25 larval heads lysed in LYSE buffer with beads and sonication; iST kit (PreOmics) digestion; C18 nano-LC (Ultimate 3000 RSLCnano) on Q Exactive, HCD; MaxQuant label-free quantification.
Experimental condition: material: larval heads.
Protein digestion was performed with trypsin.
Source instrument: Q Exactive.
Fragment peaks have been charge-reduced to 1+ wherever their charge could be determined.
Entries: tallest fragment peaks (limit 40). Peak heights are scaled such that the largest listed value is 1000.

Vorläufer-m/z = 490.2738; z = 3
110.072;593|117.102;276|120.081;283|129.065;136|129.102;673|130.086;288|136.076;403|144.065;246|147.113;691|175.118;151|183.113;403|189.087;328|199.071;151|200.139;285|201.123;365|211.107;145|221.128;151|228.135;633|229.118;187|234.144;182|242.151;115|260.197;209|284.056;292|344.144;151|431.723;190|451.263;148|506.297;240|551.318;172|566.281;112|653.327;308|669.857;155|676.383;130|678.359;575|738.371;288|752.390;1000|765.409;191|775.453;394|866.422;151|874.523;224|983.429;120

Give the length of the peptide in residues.
14 residues.

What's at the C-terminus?
Lysine (K).

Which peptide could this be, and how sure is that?
LDGTAHVVSSEILK - 0.99

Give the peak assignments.
110.07: immonium H, 129.10: y1-H2O+, 130.09: y1-NH3+, 147.11: y1+, 201.12: a2+, 211.11: b2-H2O+, 229.12: b2+, 260.20: y2+, 431.72: b9-H2O++, 506.30: y9++, 676.38: y6+, 678.36: y13++, 775.45: y7+, 874.52: y8+

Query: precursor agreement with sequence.
The error is +4.3 ppm relative to the theoretical m/z of 490.2717.

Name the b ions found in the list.
b2.